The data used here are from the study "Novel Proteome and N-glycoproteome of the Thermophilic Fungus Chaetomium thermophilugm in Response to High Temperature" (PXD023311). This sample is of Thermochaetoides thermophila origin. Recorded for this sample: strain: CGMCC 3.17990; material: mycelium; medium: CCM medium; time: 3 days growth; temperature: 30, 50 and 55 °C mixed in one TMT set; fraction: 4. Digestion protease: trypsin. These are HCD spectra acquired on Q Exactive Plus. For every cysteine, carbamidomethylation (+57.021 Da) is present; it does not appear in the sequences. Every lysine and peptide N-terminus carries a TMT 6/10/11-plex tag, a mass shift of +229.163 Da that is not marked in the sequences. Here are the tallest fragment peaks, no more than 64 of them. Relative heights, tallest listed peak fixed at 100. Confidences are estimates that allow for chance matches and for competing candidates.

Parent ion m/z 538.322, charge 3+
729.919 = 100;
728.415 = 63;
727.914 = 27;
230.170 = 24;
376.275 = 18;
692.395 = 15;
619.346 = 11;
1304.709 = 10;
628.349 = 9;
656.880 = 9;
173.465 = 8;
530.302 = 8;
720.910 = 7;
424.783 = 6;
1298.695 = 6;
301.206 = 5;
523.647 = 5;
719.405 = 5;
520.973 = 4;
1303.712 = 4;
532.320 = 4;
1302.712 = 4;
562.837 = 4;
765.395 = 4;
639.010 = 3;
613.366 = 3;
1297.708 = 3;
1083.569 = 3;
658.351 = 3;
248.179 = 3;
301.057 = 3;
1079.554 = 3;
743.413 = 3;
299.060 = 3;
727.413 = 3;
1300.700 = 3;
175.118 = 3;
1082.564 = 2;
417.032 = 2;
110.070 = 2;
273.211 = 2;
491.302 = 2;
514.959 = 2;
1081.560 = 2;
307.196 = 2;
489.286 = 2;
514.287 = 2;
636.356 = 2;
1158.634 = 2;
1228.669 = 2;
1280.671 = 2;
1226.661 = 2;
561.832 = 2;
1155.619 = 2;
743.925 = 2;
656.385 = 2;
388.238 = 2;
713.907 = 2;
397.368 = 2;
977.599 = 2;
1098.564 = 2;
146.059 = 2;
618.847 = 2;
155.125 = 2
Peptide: ASTFEKDK
ID confidence: 99%
Chemical formula: C64[13C]12H124N13[15N]3O21
Monoisotopic mass: 1611.9441 Da
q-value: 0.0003
Species: Chaetomium thermophilum
Residues whose order the peaks leave open: none
Peak labels: 230.170 intact tag, 273.211 a1, 301.206 b1, 376.275 y1, 388.238 b2, 424.783 y3^2, 489.286 b3, 491.302 y2, 532.320 precursor-H2O^3, 561.832 b6^2, 562.837 y5^2, 613.366 y6^2, 619.346 b7^2, 636.356 b4, 656.880 y7^2, 765.395 b5, 977.599 y4